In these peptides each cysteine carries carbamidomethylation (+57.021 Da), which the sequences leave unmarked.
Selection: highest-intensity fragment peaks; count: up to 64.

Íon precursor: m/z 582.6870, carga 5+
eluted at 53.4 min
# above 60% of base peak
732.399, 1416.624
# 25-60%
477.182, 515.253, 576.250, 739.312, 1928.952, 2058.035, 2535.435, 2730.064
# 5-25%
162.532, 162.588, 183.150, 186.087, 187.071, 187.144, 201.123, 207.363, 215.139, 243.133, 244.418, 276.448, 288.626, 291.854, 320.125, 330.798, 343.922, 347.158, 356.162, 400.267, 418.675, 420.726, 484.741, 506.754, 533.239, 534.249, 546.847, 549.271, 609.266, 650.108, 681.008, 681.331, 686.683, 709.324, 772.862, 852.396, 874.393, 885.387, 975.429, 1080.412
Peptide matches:
#1 SDHHVYLEGTLLKPNMVTAGHSCSQK	90%
Calculated monoisotopic mass: 2908.3960 Da; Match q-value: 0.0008; Measured neutral mass: 2908.399 Da; Cleavage: one end was not made by the enzyme; Stretches of unproven order: S1-H4, G9-L12, P14-V17, A19-H21, S22-K26
Ions assigned: 187.07: int(EG); 187.14: int(TL-CO); 201.12: int(VT); 215.14: int(TL); 243.13: int(LE); 288.63: b5++; 477.18: b4; 576.25: b5; 609.27: y5; 686.68: y19+++; 739.31: b6; 772.86: y14++; 852.40: b7; 874.39: y8; 975.43: y9; 1416.62: y13; 1928.95: y18; 2058.04: y19

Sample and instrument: Organism of origin: Carassius carassius. Recorded for this sample: material: brain; extract: phosphopeptides (TiO2 enrichment). The peptides result from digestion with trypsin. The peptides were measured on Q Exactive.